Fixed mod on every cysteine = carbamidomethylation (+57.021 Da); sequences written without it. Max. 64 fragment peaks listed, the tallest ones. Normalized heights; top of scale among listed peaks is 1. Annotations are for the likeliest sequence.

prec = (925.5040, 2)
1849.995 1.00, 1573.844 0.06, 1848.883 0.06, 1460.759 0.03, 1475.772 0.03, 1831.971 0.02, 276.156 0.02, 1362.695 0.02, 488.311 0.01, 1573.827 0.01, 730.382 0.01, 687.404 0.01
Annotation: 276.156 (y2); 488.311 (y4); 687.404 (y6); 1460.759 (y13); 1573.844 (y14); 1362.695 (b12); 1475.772 (b13); 1849.995 (precursor)
Sequences that fit:
1. YILSDNTQ(deam)KVAQIVKQ(deam) (0.50)
2. YILSDN(deam)TQKVAQIVKQ(deam) (0.35)
Same sequence; the site is what is uncertain.
Observed mass: 1848.993 Da

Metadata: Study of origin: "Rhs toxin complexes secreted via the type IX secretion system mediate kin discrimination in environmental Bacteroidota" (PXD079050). Biological source: Chryseobacterium nematophagum. Sample details: material: culture supernatant (secreted proteins); genotype: wild type; time: overnight culture; extract: TCA precipitation. Digestion protease: trypsin. Mass spectrometer: timsTOF HT.